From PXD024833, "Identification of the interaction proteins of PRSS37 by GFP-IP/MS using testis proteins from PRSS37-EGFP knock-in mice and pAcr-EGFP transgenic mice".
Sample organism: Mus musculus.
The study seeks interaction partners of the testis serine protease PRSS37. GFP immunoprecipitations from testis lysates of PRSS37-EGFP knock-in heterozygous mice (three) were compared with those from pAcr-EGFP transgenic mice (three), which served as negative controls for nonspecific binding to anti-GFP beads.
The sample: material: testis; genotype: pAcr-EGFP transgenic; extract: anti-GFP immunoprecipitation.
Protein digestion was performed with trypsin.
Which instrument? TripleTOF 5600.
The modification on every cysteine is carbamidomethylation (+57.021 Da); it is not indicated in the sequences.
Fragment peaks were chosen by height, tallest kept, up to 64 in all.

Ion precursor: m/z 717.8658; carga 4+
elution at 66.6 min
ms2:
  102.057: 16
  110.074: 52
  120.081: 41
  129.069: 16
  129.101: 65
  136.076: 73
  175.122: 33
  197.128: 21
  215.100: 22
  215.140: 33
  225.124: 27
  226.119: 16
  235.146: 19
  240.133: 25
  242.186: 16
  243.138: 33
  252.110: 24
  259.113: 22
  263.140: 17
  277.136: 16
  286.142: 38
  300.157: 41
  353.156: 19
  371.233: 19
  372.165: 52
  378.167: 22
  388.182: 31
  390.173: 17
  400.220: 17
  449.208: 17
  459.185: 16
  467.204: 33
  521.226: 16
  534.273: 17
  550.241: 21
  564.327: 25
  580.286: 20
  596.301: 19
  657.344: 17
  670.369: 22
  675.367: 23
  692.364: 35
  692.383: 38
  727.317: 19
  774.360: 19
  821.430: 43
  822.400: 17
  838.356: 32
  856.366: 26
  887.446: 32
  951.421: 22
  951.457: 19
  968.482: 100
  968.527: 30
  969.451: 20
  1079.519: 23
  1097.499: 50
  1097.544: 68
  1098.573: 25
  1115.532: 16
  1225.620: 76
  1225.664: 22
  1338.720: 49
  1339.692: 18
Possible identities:
#1 EIM(ox)SQHNIYVDALLKEFEQFNKR: 99%
Theoretical neutral mass: 2867.4276 Da
Precursor error: +2.3 ppm
Share of listed intensity explained: 63%
Backbone bonds with an ion: 11 of 22
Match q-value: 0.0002
Protein's organism: Mus musculus
Observed mass: 2867.434 Da
Order not fixed by the main ion series: E1-I2, S4-N7, Y9-L13, F20-R23
Peak labels: 110.07 imm(H) | 120.08 imm(F) | 136.08 imm(Y) | 215.14 a2 | 225.12 b2-H2O | 235.15 internal YV-CO | 242.19 internal LK | 243.14 b2 | 252.11 internal HN | 263.14 internal YV | 286.14 internal VDA | 300.16 internal DAL | 353.16 internal SQH | 371.23 internal LKE | 372.17 b3-H2O | 378.17 internal YVD | 390.17 b3 | 449.21 internal YVDA | 459.19 b4-H2O | 467.20 internal SQHN | 564.33 y4 | 675.37 y5-NH3 | 692.38 y5 | 821.43 y6 | 822.40 b14^2+ | 838.36 b7-H2O | 856.37 b7 | 951.42 b8-H2O | 951.46 y7-NH3 | 968.48 y7 | 969.45 b8 | 1079.52 y8-H2O | 1097.54 y8 | 1225.62 y9 | 1338.72 y10